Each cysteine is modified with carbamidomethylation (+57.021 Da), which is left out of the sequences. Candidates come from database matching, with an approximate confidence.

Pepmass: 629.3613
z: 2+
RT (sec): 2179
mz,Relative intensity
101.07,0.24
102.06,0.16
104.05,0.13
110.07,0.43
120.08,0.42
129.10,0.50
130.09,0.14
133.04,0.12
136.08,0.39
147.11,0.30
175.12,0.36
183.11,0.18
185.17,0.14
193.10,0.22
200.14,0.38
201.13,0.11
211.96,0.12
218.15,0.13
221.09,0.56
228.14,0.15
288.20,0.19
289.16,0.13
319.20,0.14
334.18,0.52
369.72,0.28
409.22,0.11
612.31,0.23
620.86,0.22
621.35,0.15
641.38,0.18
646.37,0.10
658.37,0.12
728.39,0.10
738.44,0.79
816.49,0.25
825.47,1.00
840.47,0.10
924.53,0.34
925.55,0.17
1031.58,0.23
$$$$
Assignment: GYLVSPPQQIR
Match probability: 99%
Mods: none
Cleavages seen: 7 of 10
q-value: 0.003
Protein: E3 ubiquitin-protein ligase RBBP6 (RBBP6, Q7Z6E9)
Location: 512-522
Organism: Homo sapiens
Peptide ends: one end was not made by the enzyme
Order taken from the database: G1-Y2, P7-Q9
Peak labels:
| m/z | ion |
|---|---|
| 101.07 | imm Q |
| 136.08 | imm Y |
| 175.12 | y1 |
| 193.10 | a2 |
| 221.09 | b2 |
| 288.20 | y2 |
| 334.18 | b3 |
| 369.72 | y6²⁺ |
| 641.38 | y5 |
| 738.44 | y6 |
| 825.47 | y7 |
| 924.53 | y8 |

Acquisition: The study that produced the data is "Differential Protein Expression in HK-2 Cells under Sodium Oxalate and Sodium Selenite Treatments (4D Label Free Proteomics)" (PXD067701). This sample is of Homo sapiens origin. Recorded for this sample: strain: HK-2; material: cells. The digesting enzyme was trypsin. Spectra were recorded on Q Exactive using HCD fragmentation.